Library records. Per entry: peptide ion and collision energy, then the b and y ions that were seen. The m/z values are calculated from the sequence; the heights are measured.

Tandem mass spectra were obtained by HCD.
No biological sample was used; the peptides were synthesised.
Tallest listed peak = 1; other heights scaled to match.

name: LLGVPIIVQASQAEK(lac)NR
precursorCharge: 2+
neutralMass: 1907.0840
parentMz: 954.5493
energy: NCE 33
mz: [175.119, 227.175, 284.197, 289.162, 383.265, 480.318, 489.278, 593.402, 618.321, 689.358, 706.486, 763.420, 817.416, 904.448, 975.485, 1103.544, 1202.612, 1315.696, 1428.781, 1525.833, 1681.923]
intensity: [0.065, 0.256, 0.445, 0.021, 0.047, 0.027, 0.062, 0.029, 0.042, 0.064, 0.016, 0.061, 0.064, 0.178, 0.231, 0.331, 0.397, 0.228, 0.059, 1.000, 0.038]
label: ["y1+", "b2+", "b3+", "y2+", "b4+", "b5+", "y3+", "b6+", "y4+", "y5+", "b7+", "y13++", "y6+", "y7+", "y8+", "y9+", "y10+", "y11+", "y12+", "y13+", "y15+"]

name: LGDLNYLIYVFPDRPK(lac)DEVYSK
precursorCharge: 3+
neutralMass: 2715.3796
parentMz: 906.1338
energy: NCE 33
mz: [147.113, 171.113, 199.108, 234.145, 286.140, 397.208, 399.224, 496.277, 513.267, 597.312, 625.319, 676.330, 703.352, 740.346, 776.886, 789.414, 826.420, 907.952, 964.494, 1021.036, 1037.515, 1102.567, 1159.589, 1160.597, 1193.616, 1216.131, 1273.644, 1302.155, 1308.643, 1405.696, 1552.764, 1651.833, 1814.896, 1927.980]
intensity: [0.322, 0.154, 0.033, 0.615, 1.000, 0.532, 0.085, 0.106, 0.116, 0.054, 0.193, 0.164, 0.284, 0.047, 0.330, 0.084, 0.278, 0.664, 0.641, 0.468, 0.080, 0.240, 0.161, 0.140, 0.155, 0.021, 0.019, 0.046, 0.030, 0.542, 0.333, 0.131, 0.161, 0.049]
label: ["y1+", "b2+", "y3++", "y2+", "b3+", "y3+", "b4+", "y4+", "b5+", "y9++", "y5+", "b6+", "y11++", "y6+", "y12++", "b7+", "y13++", "y14++", "y15++", "y16++", "y8+", "y17++", "y18++", "b19++", "y9+", "y19++", "y20++", "y21++", "y10+", "y11+", "y12+", "y13+", "y14+", "y15+"]

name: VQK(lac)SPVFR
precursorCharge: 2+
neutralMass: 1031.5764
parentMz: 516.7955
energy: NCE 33
mz: [175.119, 228.134, 258.145, 259.658, 303.174, 322.187, 403.232, 421.256, 428.250, 467.261, 515.282, 518.309, 605.341, 805.457, 933.515]
intensity: [0.137, 0.196, 0.037, 0.035, 0.008, 0.068, 0.014, 0.025, 0.088, 0.043, 0.006, 0.380, 0.620, 1.000, 0.090]
label: ["y1+", "b2+", "b4++", "y4++", "y5++", "y2+", "y6++", "y3+", "b3+", "y7++", "b4+", "y4+", "y5+", "y6+", "y7+"]

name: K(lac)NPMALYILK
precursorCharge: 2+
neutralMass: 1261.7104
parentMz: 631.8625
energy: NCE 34
mz: [147.113, 260.197, 543.260, 614.297, 727.381, 890.444, 1003.528]
intensity: [1.000, 0.132, 0.318, 0.600, 0.366, 0.614, 0.397]
label: ["y1+", "y2+", "b4+", "b5+", "b6+", "b7+", "b8+"]

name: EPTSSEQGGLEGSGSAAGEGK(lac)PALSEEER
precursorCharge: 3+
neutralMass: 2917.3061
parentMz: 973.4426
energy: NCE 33
mz: [175.119, 227.103, 304.162, 433.204, 465.730, 502.214, 562.247, 565.788, 631.257, 649.279, 759.316, 762.363, 833.400, 873.358, 930.453, 986.443, 1115.485, 1130.569, 1172.507, 1187.590, 1316.633, 1373.654, 1444.691, 1515.729, 1545.666, 1731.730]
intensity: [0.120, 0.009, 0.068, 0.046, 0.078, 0.010, 0.033, 0.011, 0.016, 0.161, 0.028, 0.093, 0.067, 0.037, 1.000, 0.063, 0.044, 0.044, 0.012, 0.159, 0.032, 0.156, 0.067, 0.019, 0.011, 0.009]
label: ["y1+", "b2+", "y2+", "y3+", "y8++", "b5+", "y4+", "y9++", "b6+", "y5+", "b7+", "y6+", "y7+", "b9+", "y8+", "b10+", "b11+", "y9+", "b12+", "y10+", "y11+", "y12+", "y13+", "y14+", "b17+", "b19+"]